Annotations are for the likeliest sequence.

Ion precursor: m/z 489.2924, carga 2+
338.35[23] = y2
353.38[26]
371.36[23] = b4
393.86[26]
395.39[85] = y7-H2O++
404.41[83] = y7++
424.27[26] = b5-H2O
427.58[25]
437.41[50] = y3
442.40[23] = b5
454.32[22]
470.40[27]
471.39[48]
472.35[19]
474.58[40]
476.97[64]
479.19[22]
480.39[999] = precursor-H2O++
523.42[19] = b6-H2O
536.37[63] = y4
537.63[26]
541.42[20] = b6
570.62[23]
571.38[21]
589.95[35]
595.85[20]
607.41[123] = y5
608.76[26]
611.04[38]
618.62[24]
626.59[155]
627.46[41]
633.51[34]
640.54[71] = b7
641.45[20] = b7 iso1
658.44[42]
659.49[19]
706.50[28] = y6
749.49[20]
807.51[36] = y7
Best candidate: IGTVAVVYR
P(correct): 0.99
Formula: C45H76N12O12
Mass error: -0.3 ppm
Matched intensity: 67%
Bonds covered: 6 of 8
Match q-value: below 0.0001
Measured neutral mass: 976.570 Da

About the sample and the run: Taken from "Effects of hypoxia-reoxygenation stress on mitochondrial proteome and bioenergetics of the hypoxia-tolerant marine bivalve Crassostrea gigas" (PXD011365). Species sampled: Magallana gigas. The sample: material: gill mitochondria; extract: phosphoprotein-enriched mitochondrial proteins. Proteins were cut into peptides with trypsin. Fragments were measured at unit resolution, so match them within 0.5 m/z.